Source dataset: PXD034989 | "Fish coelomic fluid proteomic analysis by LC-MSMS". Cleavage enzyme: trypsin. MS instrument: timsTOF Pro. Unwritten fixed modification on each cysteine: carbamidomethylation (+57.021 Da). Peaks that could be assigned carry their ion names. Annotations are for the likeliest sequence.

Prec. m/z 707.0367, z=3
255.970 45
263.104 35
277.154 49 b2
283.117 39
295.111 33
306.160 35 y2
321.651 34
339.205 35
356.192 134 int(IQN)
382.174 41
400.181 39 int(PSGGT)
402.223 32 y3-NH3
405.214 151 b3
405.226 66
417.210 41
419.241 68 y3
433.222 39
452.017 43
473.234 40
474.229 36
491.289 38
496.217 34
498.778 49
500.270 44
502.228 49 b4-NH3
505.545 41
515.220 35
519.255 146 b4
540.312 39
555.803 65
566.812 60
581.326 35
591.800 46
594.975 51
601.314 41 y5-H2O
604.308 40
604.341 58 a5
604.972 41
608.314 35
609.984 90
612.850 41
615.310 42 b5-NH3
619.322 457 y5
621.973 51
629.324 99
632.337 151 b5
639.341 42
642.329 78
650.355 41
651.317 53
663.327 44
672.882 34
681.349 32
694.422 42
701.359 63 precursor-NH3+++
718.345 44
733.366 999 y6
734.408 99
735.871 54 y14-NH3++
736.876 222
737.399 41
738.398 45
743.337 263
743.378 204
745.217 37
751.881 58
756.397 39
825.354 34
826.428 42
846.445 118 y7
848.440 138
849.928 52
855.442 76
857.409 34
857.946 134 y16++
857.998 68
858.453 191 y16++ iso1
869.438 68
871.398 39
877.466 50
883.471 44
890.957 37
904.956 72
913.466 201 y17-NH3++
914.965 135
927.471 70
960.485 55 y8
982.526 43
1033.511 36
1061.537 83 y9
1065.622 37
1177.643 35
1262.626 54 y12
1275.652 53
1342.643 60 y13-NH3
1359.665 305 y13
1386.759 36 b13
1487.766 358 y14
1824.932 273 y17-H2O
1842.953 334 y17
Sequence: YIQNIKPSGGTNINEALMR 99%
Monoisotopic mass: 2118.0892 Da
Share of listed intensity explained: 54%
Bond coverage: 13 of 18
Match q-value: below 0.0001
From protein: Inter-alpha-trypsin inhibitor heavy chain 2 (itih2, A0A8D0D569)
Measured neutral mass: 2118.088 Da
Residues the ladder does not order: Y1-I2, S8-G10, E15-A16, M18-R19